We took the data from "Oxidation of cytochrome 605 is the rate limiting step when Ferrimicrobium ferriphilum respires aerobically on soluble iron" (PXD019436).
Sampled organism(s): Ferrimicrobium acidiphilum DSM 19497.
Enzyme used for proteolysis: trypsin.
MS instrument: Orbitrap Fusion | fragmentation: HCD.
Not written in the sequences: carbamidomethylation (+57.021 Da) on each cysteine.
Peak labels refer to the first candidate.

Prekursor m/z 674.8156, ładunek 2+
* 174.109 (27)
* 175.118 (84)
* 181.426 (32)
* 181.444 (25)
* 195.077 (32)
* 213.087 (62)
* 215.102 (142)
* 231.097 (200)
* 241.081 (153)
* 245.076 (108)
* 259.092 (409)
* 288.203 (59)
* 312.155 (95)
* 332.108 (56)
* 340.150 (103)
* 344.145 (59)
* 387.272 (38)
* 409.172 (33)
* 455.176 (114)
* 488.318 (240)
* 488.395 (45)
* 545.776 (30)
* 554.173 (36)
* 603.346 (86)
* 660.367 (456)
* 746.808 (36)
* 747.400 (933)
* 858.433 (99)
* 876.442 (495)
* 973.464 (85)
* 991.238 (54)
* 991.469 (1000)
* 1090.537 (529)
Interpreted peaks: [(991.47, "y9"), (747.40, "y7"), (1090.54, "y10"), (876.44, "y8"), (660.37, "y6"), (259.09, "b2"), (488.32, "y4"), (231.10, "a2"), (241.08, "b2-H2O"), (215.10, "internal VD"), (455.18, "b4-H2O"), (245.08, "internal DE"), (340.15, "b3-H2O"), (858.43, "y8-H2O"), (603.35, "y5"), (973.46, "y9-H2O"), (175.12, "y1"), (344.15, "internal EVD"), (288.20, "y2"), (332.11, "internal DES"), (387.27, "y3"), (545.78, "y10++")]
Best hit: EEVDESGDTVIR
Probability correct: 99%
Modified residues: none
Molecular formula: C54H89N15O25
Bond coverage: 10 of 11
Protein match: DUF4193 family protein (FEAC_02500, A0A0D8FX87)
Observed mass: 1347.617 Da
Peptide ends: one end was not made by the enzyme